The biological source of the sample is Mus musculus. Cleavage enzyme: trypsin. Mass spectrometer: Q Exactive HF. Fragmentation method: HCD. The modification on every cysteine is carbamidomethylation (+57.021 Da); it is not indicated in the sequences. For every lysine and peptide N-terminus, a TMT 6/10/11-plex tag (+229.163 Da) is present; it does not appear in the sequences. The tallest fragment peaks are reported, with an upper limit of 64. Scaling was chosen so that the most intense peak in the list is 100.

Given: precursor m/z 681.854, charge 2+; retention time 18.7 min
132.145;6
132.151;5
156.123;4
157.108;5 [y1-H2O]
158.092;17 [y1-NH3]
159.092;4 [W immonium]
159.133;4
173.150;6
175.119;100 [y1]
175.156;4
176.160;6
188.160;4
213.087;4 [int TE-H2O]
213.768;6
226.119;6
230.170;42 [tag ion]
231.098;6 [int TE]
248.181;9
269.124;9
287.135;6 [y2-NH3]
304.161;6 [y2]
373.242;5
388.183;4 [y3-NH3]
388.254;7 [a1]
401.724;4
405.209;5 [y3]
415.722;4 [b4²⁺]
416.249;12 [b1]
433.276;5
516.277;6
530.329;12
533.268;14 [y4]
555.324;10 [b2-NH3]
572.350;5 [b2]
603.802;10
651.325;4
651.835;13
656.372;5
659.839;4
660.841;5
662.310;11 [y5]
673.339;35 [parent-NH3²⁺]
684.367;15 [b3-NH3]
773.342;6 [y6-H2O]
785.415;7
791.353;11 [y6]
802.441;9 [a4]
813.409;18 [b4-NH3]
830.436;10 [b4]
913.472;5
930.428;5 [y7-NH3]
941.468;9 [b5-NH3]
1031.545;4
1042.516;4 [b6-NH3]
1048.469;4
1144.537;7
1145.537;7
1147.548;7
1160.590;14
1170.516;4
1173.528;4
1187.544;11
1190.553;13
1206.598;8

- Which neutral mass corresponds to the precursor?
  First m/z − 1.00728, then × 2: 1361.693 Da.

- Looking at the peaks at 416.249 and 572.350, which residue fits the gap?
  gap=156.101; residue=arginine (R); residue mass=156.101

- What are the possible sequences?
  WREEQTER
ID confidence: firm

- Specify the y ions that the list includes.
  y1, y2, y3, y4, y5 and y6.

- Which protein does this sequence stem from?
  Clathrin light chain A (Clta, O08585), residues 112 to 119.

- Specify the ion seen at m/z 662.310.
  m/z 662.310 corresponds to y5, i.e. the last 5 residues (EQTER), charge 1+.